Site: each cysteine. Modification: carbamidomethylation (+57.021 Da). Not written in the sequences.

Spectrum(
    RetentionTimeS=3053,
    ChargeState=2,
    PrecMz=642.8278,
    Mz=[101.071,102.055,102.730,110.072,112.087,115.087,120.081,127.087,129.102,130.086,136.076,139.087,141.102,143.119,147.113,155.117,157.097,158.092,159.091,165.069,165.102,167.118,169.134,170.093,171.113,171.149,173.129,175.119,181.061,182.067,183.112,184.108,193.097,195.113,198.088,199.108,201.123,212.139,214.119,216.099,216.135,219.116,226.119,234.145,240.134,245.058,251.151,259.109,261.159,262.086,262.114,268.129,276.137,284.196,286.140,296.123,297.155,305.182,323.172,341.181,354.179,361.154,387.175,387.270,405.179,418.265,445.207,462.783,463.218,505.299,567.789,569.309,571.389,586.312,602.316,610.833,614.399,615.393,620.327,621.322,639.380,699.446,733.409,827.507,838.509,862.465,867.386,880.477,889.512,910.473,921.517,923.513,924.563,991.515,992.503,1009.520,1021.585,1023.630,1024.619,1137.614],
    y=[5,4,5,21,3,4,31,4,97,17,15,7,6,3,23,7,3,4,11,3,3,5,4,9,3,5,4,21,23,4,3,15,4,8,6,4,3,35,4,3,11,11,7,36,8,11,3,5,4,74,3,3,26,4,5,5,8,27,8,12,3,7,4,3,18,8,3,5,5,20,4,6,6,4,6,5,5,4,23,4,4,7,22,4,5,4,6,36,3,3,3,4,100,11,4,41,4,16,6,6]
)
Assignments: 102.06 Imm-E; 120.08 Imm-F; 129.10 y1-H2O; 130.09 y1-NH3; 147.11 y1; 212.14 b2-CH4SO; 216.14 y2-H2O; 234.15 y2; 259.11 b2-NH3; 276.14 b2; 305.18 y3; 341.18 b3-CH4SO; 405.18 b3; 418.27 y4; 463.22 int(FLDS); 505.30 y5; 569.31 y10(2+); 602.32 y6-H2O; 610.83 precursor-CH4SO(2+); 620.33 y6; 733.41 y7; 862.47 y8-H2O; 867.39 b7; 880.48 y8; 991.52 y9-H2O; 1009.52 y9; 1137.61 y10
Interpretation: M(ox)KEFLDSLASK (confident)
Modifications: oxidation on M1; Molecular formula: C56H93N13O19S; Monoisotopic mass: 1283.6431 Da; Matched intensity: 47%; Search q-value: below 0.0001; Source protein: Transcriptional regulator QRICH1 (QRICH1, Q2TAL8); Residues: 27-37; Protein's organism: Homo sapiens; Neutral mass: 1283.641 Da

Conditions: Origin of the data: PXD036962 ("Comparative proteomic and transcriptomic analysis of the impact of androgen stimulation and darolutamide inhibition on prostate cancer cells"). Sample origin: Homo sapiens. The sample: strain: VCaP; material: prostate cancer cell line. For digestion, trypsin was used. Mass spectrometer Q Exactive Plus, fragmentation HCD.